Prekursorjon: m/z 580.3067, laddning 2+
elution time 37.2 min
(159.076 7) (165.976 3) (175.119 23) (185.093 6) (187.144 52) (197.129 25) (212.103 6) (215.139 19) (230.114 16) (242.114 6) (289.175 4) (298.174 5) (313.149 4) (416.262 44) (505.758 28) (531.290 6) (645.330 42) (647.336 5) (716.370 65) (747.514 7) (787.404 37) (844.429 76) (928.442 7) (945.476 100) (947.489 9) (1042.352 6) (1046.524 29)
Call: ITTGAANDLQR
Match confidence: 99%
PTMs: none; Formula: C47H82N16O18; Monoisotopic mass: 1158.5993 Da
Peak assignments:
internal TG 159.08
y1 175.12
a2 187.14
b2-H2O 197.13
internal TGA-H2O 212.10
b2 215.14
internal TGA 230.11
b3-H2O 298.17
y3 416.26
y4 531.29
y5 645.33
y6 716.37
y7 787.40
y8 844.43
y9-NH3 928.44
y9 945.48
y10 1046.52

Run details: The sample: organism: Synechococcus sp; material: cells; medium: Aquil synthetic seawater. Digestion: trypsin. These spectra were measured on Q Exactive.